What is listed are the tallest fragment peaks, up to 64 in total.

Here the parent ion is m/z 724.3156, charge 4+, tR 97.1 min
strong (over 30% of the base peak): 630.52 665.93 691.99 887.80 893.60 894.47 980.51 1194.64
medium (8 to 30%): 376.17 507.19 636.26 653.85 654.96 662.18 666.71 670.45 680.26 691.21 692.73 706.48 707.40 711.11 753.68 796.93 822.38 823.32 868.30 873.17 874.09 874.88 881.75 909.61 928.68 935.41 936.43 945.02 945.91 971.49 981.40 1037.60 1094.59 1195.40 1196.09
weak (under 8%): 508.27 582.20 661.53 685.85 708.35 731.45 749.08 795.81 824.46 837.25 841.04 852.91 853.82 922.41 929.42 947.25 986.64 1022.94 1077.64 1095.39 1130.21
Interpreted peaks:
m/z 376.17: y3
m/z 507.19: y4
m/z 508.27: y4 iso1
m/z 636.26: y5
m/z 707.40: y6
m/z 731.45: b14++
m/z 822.38: y7
m/z 823.32: y7 iso1
m/z 837.25: b8
m/z 852.91: b16++
m/z 874.09: y16++
m/z 893.60: y25+++
m/z 909.61: b17++
m/z 935.41: y8
m/z 945.02: b18++
m/z 971.49: b19-H2O++
m/z 980.51: b19++
m/z 1077.64: y10
m/z 1094.59: b21++
m/z 1194.64: b23++
Proposed sequence: SEPSSPDHGSS[Phospho]AIEQDLAALDAEMTQK
Chance of being right: 60%
Could also be: SEPSSPDHGS[Phospho]SAIEQDLAALDAEMTQK (prob. 15%); SEPSS[Phospho]PDHGSSAIEQDLAALDAEMTQK (prob. 15%); S[Phospho]EPSSPDHGSSAIEQDLAALDAEMTQK (prob. 5%)
Too few site-determining ions to place the modification firmly.
Measured neutral mass: 2893.233 Da

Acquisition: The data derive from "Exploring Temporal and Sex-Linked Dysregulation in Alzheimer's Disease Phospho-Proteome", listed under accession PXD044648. The sample derives from Mus musculus. Experimental condition: material: hippocampus; time: 9 months of age; extract: TiO2-enriched phosphopeptides. The peptides come from proteins digested with trypsin. MS2 spectra: CID, acquired on LTQ Orbitrap Elite. Expect fragment mass errors of up to 0.5 m/z.